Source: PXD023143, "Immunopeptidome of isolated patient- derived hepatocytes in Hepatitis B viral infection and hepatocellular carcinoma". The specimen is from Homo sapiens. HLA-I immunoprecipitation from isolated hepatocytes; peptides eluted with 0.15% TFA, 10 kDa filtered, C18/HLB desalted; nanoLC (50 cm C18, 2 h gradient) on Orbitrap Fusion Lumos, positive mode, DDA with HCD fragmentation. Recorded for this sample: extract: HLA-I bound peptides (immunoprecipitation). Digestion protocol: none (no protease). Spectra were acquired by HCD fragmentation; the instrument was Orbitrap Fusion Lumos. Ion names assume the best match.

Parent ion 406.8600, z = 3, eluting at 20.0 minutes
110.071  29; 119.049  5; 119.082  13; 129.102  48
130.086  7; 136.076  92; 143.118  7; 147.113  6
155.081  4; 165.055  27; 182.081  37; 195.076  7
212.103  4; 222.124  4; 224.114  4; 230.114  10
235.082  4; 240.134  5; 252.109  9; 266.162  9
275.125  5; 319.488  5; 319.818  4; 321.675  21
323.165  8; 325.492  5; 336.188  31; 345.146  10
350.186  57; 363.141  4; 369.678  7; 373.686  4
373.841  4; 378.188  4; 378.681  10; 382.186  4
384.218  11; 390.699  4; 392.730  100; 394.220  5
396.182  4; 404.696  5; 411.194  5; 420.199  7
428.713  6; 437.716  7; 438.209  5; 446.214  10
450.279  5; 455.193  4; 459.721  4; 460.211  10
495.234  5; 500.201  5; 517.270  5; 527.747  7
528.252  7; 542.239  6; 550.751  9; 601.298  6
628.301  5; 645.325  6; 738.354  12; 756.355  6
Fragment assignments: 136.076 [imm(Y)]; 182.081 [y1]; 110.071 [imm(H)]; 738.354 [y5]; 345.146 [y2]; 230.114 [b2]; 550.751 [y8-NH3++]; 437.716 [b7++]; 369.678 [y5++]; 601.298 [y4]; 428.713 [b7-H2O++]; 438.209 [y6++]; 394.220 [internal-HKQ]; 495.234 [y7++]; 212.103 [b2-H2O]; 373.686 [b6++]; 455.193 [y3-H2O]
Best match: TQNHHKQYY
Confidence in the match: 0.99
PTMs: none | Chemical formula: C54H75N17O16 | Precursor mass error: +0.3 ppm | Intensity explained: 32% | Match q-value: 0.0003 | Protein match: Inter-alpha-trypsin inhibitor heavy chain H1 (ITIH1, P19827) | Position in protein: 496-504 | Observed mass: 1217.558 Da | Order not shown by the fragments: T1-Q2